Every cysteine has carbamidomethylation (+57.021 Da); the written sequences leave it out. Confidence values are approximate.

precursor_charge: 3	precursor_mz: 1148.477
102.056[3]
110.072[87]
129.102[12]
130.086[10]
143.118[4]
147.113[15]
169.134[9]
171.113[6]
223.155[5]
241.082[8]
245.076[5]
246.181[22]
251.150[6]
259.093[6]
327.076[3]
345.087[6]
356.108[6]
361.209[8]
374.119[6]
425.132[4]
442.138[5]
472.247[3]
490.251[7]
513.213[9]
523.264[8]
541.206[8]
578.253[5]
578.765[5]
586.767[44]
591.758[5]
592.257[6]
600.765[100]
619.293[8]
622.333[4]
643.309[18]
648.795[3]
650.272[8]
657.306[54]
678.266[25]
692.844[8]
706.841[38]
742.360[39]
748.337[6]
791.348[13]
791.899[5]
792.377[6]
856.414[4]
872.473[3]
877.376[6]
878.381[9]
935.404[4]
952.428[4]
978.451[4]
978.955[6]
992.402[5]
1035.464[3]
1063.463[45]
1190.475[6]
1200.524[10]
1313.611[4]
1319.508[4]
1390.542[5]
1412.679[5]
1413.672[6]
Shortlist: no confident match
Observed mass: 3442.409 Da

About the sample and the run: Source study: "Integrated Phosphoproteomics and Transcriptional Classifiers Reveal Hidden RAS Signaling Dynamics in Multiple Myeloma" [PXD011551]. The origin of the sample is Homo sapiens. Sample conditions: health: multiple myeloma; strain: MM.1S; extract: phosphopeptide enrichment (Fe3+-IMAC). The peptides result from digestion with trypsin. MS2 spectra: HCD, acquired on Q Exactive Plus.